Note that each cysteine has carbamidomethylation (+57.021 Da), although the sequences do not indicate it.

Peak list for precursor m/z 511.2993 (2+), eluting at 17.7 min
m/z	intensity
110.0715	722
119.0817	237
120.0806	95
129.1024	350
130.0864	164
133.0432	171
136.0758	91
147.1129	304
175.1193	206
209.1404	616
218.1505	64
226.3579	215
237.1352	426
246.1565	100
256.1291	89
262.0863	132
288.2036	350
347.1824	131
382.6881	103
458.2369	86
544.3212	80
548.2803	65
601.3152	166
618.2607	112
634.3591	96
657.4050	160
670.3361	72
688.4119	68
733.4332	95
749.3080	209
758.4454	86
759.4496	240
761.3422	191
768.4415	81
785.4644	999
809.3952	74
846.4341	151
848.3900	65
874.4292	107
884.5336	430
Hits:
#1 HVQIQLQR (0.99)
Elemental formula: C44H76N16O12; Precursor error: +1.2 ppm; Protein match: Protein phosphatase 1 regulatory subunit 3E (PPP1R3E, Q9H7J1); Stretches of unproven order: Q5-Q7
Ion assignments: imm H 110.0715, y1 175.1193, a2 209.1404, b2 237.1352, b3-18 347.1824, y4 544.3212, y5 657.4050, y6-17 768.4415, y6 785.4644, y7 884.5336

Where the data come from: The sample was obtained from Homo sapiens. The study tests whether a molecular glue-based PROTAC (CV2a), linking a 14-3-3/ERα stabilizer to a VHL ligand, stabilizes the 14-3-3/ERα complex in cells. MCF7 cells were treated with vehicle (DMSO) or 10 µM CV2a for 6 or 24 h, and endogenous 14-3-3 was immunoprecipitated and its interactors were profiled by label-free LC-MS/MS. Experimental condition: strain: MCF7; material: cells; extract: pan-14-3-3 immunoprecipitation. Digestion enzyme: trypsin. Note that the data were acquired on Orbitrap Exploris 480 with HCD fragmentation.